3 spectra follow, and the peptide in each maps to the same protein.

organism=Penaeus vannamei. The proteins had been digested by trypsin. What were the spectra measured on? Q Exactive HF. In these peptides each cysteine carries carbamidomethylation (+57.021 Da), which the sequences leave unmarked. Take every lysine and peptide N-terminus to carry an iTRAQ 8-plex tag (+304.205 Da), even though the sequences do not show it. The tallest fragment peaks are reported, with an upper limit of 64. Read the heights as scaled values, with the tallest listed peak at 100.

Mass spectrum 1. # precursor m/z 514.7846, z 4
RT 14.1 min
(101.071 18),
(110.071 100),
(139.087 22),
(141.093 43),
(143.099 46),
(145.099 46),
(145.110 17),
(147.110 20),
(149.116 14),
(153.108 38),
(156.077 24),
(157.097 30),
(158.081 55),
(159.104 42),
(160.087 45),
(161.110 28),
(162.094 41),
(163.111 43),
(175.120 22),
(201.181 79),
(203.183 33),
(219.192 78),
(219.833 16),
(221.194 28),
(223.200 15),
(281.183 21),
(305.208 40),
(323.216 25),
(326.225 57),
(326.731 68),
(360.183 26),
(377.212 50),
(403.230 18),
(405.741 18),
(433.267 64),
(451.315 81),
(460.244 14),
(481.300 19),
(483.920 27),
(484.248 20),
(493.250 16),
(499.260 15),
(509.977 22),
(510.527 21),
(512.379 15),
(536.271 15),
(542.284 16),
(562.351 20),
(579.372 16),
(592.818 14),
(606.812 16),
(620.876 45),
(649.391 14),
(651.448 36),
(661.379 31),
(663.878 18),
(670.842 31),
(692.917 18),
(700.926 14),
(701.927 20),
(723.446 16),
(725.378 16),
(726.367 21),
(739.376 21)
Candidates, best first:
1. QIDEHREQHQK: 0.99
Assignments:
101.071: imm(Q)
110.071: imm(H)
305.208: intact tag
377.212: y6^3+
433.267: b1
451.315: y1
493.250: b9^3+
510.527: precursor-NH3^4+
562.351: y2-NH3
579.372: y2
606.812: b7^2+
661.379: b3
670.842: b8^2+
739.376: b9^2+

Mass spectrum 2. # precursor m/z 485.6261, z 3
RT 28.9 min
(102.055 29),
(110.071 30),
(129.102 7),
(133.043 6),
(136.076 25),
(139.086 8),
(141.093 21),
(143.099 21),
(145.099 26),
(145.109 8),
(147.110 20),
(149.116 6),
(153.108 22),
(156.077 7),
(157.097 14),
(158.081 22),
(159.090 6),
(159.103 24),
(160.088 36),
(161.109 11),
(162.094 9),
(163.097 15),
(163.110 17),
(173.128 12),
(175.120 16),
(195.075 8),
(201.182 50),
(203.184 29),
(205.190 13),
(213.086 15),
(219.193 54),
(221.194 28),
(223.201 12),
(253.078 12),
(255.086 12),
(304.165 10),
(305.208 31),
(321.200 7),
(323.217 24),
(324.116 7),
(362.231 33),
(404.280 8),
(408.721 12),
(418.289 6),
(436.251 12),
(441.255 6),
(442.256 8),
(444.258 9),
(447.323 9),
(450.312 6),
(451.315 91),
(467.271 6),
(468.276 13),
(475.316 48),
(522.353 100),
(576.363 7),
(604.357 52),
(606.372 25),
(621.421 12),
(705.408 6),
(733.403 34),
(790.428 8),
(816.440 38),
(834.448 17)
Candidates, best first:
1. GLEETVAK: 0.99
Assignments:
102.055: imm(E)
305.208: intact tag
362.231: b1
447.323: a2
451.315: y1
475.316: b2
522.353: y2
576.363: a3
604.357: b3
621.421: y3
705.408: a4
733.403: b4
816.440: b5-H2O
834.448: b5

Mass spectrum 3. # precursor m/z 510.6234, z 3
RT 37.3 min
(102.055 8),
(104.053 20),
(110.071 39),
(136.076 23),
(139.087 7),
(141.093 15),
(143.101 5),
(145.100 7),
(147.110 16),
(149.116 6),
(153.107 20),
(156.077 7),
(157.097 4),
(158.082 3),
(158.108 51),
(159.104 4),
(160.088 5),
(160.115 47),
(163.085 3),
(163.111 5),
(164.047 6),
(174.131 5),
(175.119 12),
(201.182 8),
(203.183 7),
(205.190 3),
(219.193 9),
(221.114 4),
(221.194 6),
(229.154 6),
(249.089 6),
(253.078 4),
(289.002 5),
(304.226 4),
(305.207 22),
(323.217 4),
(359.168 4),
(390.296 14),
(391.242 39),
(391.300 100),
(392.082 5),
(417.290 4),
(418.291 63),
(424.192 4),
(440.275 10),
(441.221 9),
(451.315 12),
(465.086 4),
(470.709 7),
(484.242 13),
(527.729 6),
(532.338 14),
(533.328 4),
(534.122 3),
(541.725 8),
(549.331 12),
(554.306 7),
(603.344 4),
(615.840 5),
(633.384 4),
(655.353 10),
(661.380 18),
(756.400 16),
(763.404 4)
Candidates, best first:
1. LNELTTIHER: 0.99
Assignments:
102.055: imm(E)
110.071: imm(H)
175.119: y1
221.114: y3^2+
390.296: a1
418.291: b1
424.192: y3-NH3
441.221: y3
532.338: b2
554.306: y4
633.384: a3
655.353: y5
661.380: b3
756.400: y6

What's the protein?
Kinesin-like protein (C7M84_001927, A0A423TSE4).

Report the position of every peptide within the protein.
QIDEHREQHQK (696-706), LNELTTIHER (757-766), GLEETVAK (776-783).

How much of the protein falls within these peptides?
That is 29 of 958 residues, so 3%.